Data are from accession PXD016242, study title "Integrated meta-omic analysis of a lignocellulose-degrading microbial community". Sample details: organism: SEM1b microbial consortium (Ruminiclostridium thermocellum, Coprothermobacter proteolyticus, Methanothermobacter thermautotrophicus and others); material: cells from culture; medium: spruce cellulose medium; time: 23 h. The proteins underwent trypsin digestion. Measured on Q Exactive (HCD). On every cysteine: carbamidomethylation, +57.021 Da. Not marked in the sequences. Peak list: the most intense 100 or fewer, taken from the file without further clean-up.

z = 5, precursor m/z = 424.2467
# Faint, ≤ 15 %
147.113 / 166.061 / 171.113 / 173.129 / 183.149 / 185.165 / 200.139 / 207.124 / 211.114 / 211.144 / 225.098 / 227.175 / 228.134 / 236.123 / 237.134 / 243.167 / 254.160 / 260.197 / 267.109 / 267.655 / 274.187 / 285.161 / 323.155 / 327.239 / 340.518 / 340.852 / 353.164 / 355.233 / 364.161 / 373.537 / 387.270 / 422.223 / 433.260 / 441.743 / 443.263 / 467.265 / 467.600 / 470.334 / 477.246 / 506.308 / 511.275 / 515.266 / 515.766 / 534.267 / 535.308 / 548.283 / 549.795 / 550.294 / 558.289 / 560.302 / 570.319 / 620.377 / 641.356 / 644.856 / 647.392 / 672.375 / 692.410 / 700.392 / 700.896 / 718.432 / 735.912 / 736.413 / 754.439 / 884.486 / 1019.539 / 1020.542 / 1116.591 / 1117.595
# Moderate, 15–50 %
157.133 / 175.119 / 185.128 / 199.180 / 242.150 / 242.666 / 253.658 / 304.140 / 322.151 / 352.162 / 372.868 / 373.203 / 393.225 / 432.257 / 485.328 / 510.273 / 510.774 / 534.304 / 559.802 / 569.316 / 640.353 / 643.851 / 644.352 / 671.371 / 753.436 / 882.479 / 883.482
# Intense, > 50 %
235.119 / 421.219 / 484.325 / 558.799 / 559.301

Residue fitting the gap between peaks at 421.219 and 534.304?
The gap is 113.085, which matches leucine or isoleucine (L/I), residue mass 113.084.

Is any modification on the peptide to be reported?
None.

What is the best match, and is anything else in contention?
* PSHVLLAIGLPHEIAHGSLR (0.99)

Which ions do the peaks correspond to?
157.133 LA-CO internal, 171.113 IG internal, 175.119 y1, 183.149 LP-CO internal, 185.128 LA internal, 199.180 LL-CO internal, 207.124 PH-CO internal, 211.114 b4++, 211.144 LP internal, 225.098 SH internal, 227.175 LL internal, 235.119 PH internal, 236.123 PH internal isotope, 237.134 HV internal, 242.150 AIG internal, 267.109 HE internal, 267.655 b5++, 285.161 y5++, 304.140 b3-H2O, 322.151 b3, 323.155 b3 isotope, 340.518 y9+++, 340.852 y9+++ isotope, 355.233 LAIG internal, 364.161 PHE internal, 372.868 y10+++, 373.203 y10+++ isotope, 373.537 y10+++ 2nd isotope, 393.225 a4, 421.219 b4, 422.223 b4 isotope, 432.257 y4, 433.260 y4 isotope, 441.743 y8++, 467.265 y13+++, 467.600 y13+++ isotope, 477.246 LPHE internal, 506.308 a5, 510.273 y9++, 510.774 y9++ isotope, 511.275 y9++ 2nd isotope, 534.304 b5, 535.308 b5 isotope, 548.283 PHEIA internal, 549.795 y10-H2O++, 550.294 y10-H2O++ isotope, 558.799 y10++, 559.301 y10++ isotope, 559.802 y10++ 2nd isotope, 560.302 y10++ 3rd isotope, 569.316 y5, 570.319 y5 isotope, 640.353 y6, 641.356 y6 isotope, 643.851 y12++, 644.352 y12++ isotope, 644.856 y12++ 2nd isotope, 647.392 b6, 700.392 y13++, 700.896 y13++ isotope, 735.912 y14++, 736.413 y7-NH3, 753.436 y7, 754.439 y7 isotope, 882.479 y8, 883.482 y8 isotope, 884.486 y8 2nd isotope, 1019.539 y9, 1020.542 y9 isotope, 1116.591 y10, 1117.595 y10 isotope